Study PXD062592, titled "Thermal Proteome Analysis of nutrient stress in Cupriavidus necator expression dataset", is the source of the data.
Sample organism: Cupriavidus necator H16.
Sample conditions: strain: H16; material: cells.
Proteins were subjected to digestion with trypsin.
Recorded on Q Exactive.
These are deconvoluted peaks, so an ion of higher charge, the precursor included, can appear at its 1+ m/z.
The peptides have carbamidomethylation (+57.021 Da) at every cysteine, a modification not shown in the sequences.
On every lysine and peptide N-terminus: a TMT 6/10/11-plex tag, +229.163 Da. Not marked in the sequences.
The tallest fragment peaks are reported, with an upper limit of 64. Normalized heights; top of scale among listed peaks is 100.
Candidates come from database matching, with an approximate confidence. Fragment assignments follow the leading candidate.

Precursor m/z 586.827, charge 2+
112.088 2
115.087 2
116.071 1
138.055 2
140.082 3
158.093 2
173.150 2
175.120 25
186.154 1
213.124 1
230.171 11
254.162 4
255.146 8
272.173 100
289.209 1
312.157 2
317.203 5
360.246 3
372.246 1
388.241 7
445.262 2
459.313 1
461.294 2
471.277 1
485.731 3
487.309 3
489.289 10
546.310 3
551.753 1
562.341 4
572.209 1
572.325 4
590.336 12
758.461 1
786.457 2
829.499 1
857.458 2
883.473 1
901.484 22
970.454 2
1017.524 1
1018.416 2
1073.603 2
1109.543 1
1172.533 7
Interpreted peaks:
y1 175.12
y2 272.17
b1 317.20
b2 388.24
b3 489.29
b4 590.34
b6 786.46
b7 901.48
y1-NH3 158.09
y2-H2O 254.16
y2-NH3 255.15
b3-H2O 471.28
b4-H2O 572.33
b7-H2O 883.47
a1 289.21
a2 360.25
a3 461.29
a4 562.34
a6 758.46
internal-PVD 312.16
imm(R-NH3) 112.09
intact tag 230.17
Shortlist:
#1 SATTPVDPR 0.99
Mods: only the fixed ones
Chemical formula: C47[13C]4H86N13[15N]O17
Intensity explained: 83%
Bonds covered: 7 of 8
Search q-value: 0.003
Protein match: Cysteine desulfurase IscS (iscS, Q0KCH2)
Taxon: Cupriavidus necator
Precursor neutral mass: 1171.639 Da
Peptide ends: one end was not made by the enzyme
Residues the ladder does not order: P5-V6